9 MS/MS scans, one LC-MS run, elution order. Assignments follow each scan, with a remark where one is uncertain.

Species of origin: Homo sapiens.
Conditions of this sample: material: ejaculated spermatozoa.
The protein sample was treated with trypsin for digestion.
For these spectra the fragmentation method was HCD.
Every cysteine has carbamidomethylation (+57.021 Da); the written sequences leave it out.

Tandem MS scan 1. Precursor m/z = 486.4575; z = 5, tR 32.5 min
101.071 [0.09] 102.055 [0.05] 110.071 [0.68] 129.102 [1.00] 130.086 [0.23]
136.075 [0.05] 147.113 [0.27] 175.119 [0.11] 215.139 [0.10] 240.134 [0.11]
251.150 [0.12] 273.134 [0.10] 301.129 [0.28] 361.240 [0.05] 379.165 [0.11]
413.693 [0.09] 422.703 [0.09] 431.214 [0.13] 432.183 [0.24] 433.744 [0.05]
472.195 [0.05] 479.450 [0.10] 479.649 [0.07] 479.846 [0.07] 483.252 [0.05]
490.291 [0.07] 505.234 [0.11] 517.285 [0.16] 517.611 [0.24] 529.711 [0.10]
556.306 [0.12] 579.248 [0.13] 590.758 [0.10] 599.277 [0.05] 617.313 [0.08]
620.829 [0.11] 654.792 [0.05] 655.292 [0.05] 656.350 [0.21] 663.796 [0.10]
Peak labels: 147.113 [y1], 361.240 [y3], 490.291 [y4], 556.306 [y9^2], 620.829 [y10^2], 656.350 [y11^2], 431.214 [b7^2], 129.102 [y1-18], 130.086 [y1-17], 433.744 [y7-17^2], 422.703 [b7-17^2], 101.071 [imm. Q], 102.055 [imm. E], 110.071 [imm. H]
Candidate sequences:
* KLHHTEDQKAEVEQHKETLK, 90%
Cleavages seen: 7 of 19
Protein: Cilia- and flagella-associated protein 58 (CFAP58, Q5T655)
Order not fixed by the main ion series: K1-D7, Q8-K9, V12-K16, T18-L19

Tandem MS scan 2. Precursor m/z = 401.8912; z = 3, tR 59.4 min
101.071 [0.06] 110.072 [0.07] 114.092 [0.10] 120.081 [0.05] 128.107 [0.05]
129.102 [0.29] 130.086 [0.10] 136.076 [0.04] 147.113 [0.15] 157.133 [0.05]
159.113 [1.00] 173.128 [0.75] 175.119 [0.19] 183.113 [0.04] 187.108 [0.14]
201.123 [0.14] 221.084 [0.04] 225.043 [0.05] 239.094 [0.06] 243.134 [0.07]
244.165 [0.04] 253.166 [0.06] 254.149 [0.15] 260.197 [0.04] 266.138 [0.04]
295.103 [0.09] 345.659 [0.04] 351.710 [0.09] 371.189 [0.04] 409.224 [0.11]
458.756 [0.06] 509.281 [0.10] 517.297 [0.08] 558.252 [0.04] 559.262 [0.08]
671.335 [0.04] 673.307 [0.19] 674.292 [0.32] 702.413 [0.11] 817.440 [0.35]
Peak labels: 147.113 [y1], 260.197 [y2], 517.297 [y4], 702.413 [y6], 351.710 [y6^2], 817.440 [y7], 409.224 [y7^2], 458.756 [y8^2], 509.281 [y9^2], 187.108 [b2], 129.102 [y1-18], 130.086 [y1-17], 159.113 [a2], 173.128 [int(VT-28)], 183.113 [int(VT-18)], 201.123 [int(VT)], 371.189 [int(EQL)], 101.071 [imm. Q]
Candidate sequences:
* SVTVN[+0.9840]GKEQLK, 99%
Cleavages seen: 7 of 10
Protein: DnaJ homolog subfamily B member 8 (DNAJB8, Q8NHS0)
Order not fixed by the main ion series: S1-V2, G6-K7, E8-Q9

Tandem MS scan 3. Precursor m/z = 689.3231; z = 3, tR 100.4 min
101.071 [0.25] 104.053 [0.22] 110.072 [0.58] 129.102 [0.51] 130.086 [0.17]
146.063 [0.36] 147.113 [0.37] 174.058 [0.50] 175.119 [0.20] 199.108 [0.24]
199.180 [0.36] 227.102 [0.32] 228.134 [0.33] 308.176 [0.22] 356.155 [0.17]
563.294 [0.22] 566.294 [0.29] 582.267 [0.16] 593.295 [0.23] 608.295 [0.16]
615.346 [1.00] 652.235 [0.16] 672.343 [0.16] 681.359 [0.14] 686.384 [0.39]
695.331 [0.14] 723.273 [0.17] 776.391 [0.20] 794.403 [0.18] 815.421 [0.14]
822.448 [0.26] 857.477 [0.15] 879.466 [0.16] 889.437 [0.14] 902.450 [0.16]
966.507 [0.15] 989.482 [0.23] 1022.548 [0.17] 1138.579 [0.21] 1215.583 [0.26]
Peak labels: 147.113 [y1], 615.346 [y6], 308.176 [y6^2], 686.384 [y7], 815.421 [y8], 902.450 [y9], 989.482 [y10], 1215.583 [y12], 608.295 [y12^2], 672.343 [y13^2], 776.391 [y15^2], 889.437 [y17^2], 593.295 [y17^3], 174.058 [b1], 652.235 [b5], 723.273 [b6], 129.102 [y1-18], 130.086 [y1-17], 146.063 [a1], 199.108 [int(PE-28)], 227.102 [int(PE)], 228.134 [int(NL)], 356.155 [int(PSGN)], 563.294 [int(PEHAK)], 104.053 [imm. M], 110.072 [imm. H]
Candidate sequences:
* [+42.0106]-MDPEHAKPESSEAPSGNLK, 99%
Cleavages seen: 12 of 18
Protein: CKLF-like MARVEL transmembrane domain-containing protein 1 (CMTM1, Q8IZ96)
Order not fixed by the main ion series: P3-E4, P8-E9, P14-L18

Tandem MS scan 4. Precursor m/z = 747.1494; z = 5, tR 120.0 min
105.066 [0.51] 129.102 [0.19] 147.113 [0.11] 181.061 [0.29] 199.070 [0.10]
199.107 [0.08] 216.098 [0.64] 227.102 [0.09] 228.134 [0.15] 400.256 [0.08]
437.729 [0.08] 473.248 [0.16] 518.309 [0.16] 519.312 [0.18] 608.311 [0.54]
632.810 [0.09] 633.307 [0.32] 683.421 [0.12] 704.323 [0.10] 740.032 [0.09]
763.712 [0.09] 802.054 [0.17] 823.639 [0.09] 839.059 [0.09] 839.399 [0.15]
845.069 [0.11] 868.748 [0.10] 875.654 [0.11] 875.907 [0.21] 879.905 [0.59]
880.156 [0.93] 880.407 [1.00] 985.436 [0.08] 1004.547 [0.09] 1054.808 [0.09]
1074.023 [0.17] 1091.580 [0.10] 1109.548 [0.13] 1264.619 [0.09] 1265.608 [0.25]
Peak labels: 147.113 [y1], 1074.023 [y18^2], 1109.548 [y19^2], 740.032 [y19^3], 763.712 [y20^3], 802.054 [y21^3], 1054.808 [y27^3], 216.098 [b2], 129.102 [y1-18], 199.070 [b2-17]
Candidate sequences:
* SQPEKWDEEAQDAAGEEEKEQEKEKDAENKVK, 60%
* another sequence or form, 40%

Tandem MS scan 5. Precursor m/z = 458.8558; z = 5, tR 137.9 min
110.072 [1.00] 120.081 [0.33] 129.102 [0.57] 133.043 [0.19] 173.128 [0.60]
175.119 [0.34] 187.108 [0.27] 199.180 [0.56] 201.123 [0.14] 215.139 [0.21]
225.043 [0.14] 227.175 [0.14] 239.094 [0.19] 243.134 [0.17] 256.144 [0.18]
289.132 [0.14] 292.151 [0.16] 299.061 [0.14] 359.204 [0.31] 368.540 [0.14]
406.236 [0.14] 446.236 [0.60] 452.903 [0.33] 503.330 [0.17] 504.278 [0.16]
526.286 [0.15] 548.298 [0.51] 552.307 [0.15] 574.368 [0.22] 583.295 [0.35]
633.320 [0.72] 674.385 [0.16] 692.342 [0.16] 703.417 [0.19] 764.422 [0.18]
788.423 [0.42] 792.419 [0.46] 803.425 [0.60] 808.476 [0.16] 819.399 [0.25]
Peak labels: 175.119 [y1], 503.330 [y4], 574.368 [y5], 808.476 [y7], 552.307 [y10^2], 368.540 [y10^3], 406.236 [y11^3], 788.423 [y14^2], 227.175 [b2], 199.180 [a2], 110.072 [imm. H], 120.081 [imm. F], 133.043 [imm. C(cam)]
Candidate sequences:
* LLTVCKPFDLHASPHASIKR, 90%
Cleavages seen: 8 of 19
Protein: Protein FAM161A (FAM161A, Q3B820)
Order not fixed by the main ion series: T3-K6, P7-D9, H11-S13, P14-H15, S17-K19

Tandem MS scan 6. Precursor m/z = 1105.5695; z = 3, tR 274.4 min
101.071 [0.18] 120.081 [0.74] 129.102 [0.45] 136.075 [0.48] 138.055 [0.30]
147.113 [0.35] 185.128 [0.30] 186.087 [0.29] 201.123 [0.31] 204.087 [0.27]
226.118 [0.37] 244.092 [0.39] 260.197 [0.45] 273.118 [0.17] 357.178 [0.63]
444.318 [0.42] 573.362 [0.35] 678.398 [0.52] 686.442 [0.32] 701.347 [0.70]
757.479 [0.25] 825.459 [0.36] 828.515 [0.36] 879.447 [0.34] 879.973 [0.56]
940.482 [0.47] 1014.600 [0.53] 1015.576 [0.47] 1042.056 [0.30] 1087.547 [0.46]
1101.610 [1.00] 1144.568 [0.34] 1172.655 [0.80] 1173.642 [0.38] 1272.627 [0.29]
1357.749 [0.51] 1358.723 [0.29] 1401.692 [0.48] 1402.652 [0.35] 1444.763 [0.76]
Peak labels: 147.113 [y1], 260.197 [y2], 444.318 [y4], 573.362 [y5], 686.442 [y6], 757.479 [y7], 828.515 [y8], 1014.600 [y10], 1101.610 [y11], 1172.655 [y12], 1357.749 [y14], 1444.763 [y15], 201.123 [b2], 678.398 [b6], 825.459 [b7], 940.482 [b8], 1087.547 [b9], 1144.568 [b10], 1272.627 [b11], 1401.692 [b12], 701.347 [b12^2], 129.102 [y1-18], 185.128 [int(AL)], 186.087 [int(GQ)], 244.092 [int(QD)], 273.118 [int(SGQ)], 357.178 [int(IQD)], 101.071 [imm. Q], 120.081 [imm. F]
Candidate sequences:
* LSQLHVFDFGQEIQDISGQASGEAALEAILK, 99%
Cleavages seen: 20 of 30
Protein: Dynein axonemal heavy chain 6 (DNAH6, Q9C0G6)
Order not fixed by the main ion series: L1-S2, Q3-V6, I13-I16, G18-Q19, G22-E23, A28-I29

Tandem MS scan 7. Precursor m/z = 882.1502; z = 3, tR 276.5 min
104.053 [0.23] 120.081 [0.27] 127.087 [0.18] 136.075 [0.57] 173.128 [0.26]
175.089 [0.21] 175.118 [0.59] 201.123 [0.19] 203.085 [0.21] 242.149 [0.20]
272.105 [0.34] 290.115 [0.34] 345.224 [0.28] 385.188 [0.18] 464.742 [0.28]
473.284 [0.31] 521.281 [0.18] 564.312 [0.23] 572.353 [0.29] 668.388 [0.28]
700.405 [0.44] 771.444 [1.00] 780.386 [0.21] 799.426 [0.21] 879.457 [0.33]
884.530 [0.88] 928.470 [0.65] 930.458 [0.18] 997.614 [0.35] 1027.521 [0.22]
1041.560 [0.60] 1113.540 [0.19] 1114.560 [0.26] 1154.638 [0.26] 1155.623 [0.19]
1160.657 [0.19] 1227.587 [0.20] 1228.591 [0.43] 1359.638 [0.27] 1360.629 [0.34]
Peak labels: 175.118 [y1], 345.224 [y3], 473.284 [y4], 572.353 [y5], 700.405 [y6], 771.444 [y7], 884.530 [y8], 997.614 [y9], 1160.657 [y10], 668.388 [b6], 799.426 [b7], 928.470 [b8], 464.742 [b8^2], 1041.560 [b9], 521.281 [b9^2], 1154.638 [b10], 120.081 [b2-17^2], 242.149 [int(LQ)], 104.053 [imm. M], 136.075 [imm. Y]
Candidate sequences:
* RVMPALMEILQSDYILAQVQAVR, 99%
Cleavages seen: 14 of 22
Protein: Armadillo repeat-containing protein 12 (ARMC12, Q5T9G4)
Order not fixed by the main ion series: R1-L6, Q11-D13, A21-V22

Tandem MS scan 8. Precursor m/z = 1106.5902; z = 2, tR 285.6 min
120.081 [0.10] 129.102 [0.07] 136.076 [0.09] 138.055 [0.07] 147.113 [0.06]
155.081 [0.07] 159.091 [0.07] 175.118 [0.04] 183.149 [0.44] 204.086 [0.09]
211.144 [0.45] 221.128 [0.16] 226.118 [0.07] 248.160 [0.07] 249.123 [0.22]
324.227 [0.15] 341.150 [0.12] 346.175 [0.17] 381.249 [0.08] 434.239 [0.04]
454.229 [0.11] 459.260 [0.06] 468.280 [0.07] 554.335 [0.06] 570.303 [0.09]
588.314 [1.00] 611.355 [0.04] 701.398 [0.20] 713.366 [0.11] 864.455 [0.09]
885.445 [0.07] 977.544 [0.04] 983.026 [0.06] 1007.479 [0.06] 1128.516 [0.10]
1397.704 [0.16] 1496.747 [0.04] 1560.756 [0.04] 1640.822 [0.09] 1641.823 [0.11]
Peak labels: 147.113 [y1], 248.160 [y2], 434.239 [y3], 588.314 [y5], 701.398 [y6], 864.455 [y7], 977.544 [y8], 1397.704 [y12], 1640.822 [y15], 249.123 [b2], 346.175 [b3], 459.260 [b4], 129.102 [y1-18], 570.303 [y5-18], 554.335 [b5-18], 611.355 [b6-18], 221.128 [a2], 155.081 [int(PG)], 183.149 [int(PI-28)], 211.144 [int(PI)], 324.227 [int(PIL)], 381.249 [int(PILG)], 468.280 [int(PILGS)], 120.081 [imm. F], 136.076 [imm. Y], 159.091 [imm. W], 1641.823 [y15 iso1]
Candidate sequences:
* TFPILGSVGDTFLYLPGWTK, 99%
Cleavages seen: 12 of 19
Protein: Beta-galactosidase-1-like protein (GLB1L, Q6UWU2)
Order not fixed by the main ion series: T1-F2, G6-V8, G9-F12, P16-G17

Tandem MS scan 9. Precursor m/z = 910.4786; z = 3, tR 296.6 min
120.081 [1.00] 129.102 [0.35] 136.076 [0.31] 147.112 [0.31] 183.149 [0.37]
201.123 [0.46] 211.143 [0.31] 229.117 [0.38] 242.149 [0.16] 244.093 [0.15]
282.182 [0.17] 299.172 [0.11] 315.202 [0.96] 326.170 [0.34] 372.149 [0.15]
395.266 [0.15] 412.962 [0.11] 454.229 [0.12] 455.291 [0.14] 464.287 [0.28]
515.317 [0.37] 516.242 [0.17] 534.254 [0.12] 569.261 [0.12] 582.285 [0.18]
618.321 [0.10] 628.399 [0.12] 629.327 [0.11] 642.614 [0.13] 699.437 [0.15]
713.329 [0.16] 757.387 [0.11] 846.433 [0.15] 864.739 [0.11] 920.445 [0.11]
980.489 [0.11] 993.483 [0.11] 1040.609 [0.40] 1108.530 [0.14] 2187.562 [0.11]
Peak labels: 147.112 [y1], 315.202 [y3], 515.317 [y5], 628.399 [y6], 699.437 [y7], 455.291 [y9^2], 1040.609 [y10], 229.117 [b2], 534.254 [b5], 846.433 [b8], 1108.530 [b10], 129.102 [y1-18], 516.242 [b5-18], 629.327 [b6-18], 757.387 [b7-18], 201.123 [a2], 183.149 [int(PL-28)], 211.143 [int(PL)], 242.149 [int(LQ)], 244.093 [int(DQ)], 282.182 [int(PLA)], 326.170 [int(DPL)], 372.149 [int(DQQ)], 395.266 [int(PLAL)], 454.229 [int(PLDQ)], 582.285 [int(PLDQQ)], 713.329 [int(PLDQQM)], 120.081 [imm. F]
Candidate sequences:
* DLFGTLQAFDPLDQQMPLALSLPAK, 90%
Cleavages seen: 11 of 24
Protein: F-box only protein 24 (FBXO24, O75426)
Order not fixed by the main ion series: D1-L2, F3-T5, L6-A8, F9-D10, P11-Q15, P17-L18, S21-L22, P23-A24